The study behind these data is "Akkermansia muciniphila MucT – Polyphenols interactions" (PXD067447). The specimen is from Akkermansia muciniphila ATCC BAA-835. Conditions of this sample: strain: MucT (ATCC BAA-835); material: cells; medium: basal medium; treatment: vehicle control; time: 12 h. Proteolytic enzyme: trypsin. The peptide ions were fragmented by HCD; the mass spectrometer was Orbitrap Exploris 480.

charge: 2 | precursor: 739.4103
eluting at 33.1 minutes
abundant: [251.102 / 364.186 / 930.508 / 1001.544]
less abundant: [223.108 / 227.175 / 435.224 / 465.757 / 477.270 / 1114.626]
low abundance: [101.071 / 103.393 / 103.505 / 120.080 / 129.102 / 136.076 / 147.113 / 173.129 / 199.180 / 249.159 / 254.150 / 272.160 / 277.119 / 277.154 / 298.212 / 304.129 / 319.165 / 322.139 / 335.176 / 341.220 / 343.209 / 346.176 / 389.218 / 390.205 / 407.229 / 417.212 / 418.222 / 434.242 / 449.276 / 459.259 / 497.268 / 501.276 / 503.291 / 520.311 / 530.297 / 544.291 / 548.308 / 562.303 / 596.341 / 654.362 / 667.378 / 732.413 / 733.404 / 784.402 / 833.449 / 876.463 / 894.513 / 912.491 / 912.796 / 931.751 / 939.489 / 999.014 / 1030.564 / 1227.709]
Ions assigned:
| m/z | ion |
|---|---|
| 147.113 | y1+ +K |
| 335.176 | y3+ +GM |
| 434.242 | y4+ +V |
| 562.303 | y5+ +Q |
| 732.413 | y7+ +GL |
| 833.449 | y8+ +T |
| 930.508 | y9+ +P |
| 465.757 | y9++ |
| 1001.544 | y10+ +A |
| 501.276 | y10++ |
| 1114.626 | y11+ +L |
| 1227.709 | y12+ +I |
| 251.102 | b2+ +SY |
| 364.186 | b3+ +I |
| 477.270 | b4+ +L |
| 548.308 | b5+ +A |
| 129.102 | y1-H2O+ |
| 417.212 | y4-NH3+ |
| 912.491 | y9-H2O+ |
| 346.176 | b3-H2O+ |
| 459.259 | b4-H2O+ |
| 530.297 | b5-H2O+ |
| 223.108 | a2+ |
| 449.276 | a4+ |
| 520.311 | a5+ |
| 199.180 | IL-CO internal |
| 227.175 | IL internal |
| 249.159 | YI-CO internal |
| 254.150 | TGL-H2O internal |
| 272.160 | TGL internal |
| 277.154 | YI internal |
| 298.212 | ILA internal |
| 341.220 | LQV internal |
| 497.268 | PTGLQ internal |
| 596.341 | PTGLQV internal |
| 101.071 | Q immonium |
| 136.076 | Y immonium |
Leading candidate: SYILAPTGLQVGMK
Match probability: 0.99
Also possible: nothing close
PTMs: none | Chemical formula: C67H112N16O19S | Share of listed intensity explained: 84% | Bond coverage: 10 of 13 | Species: Akkermansia muciniphila | Precursor neutral mass: 1476.806 Da | Order not shown by the fragments: S1-Y2, G8-L9, G12-M13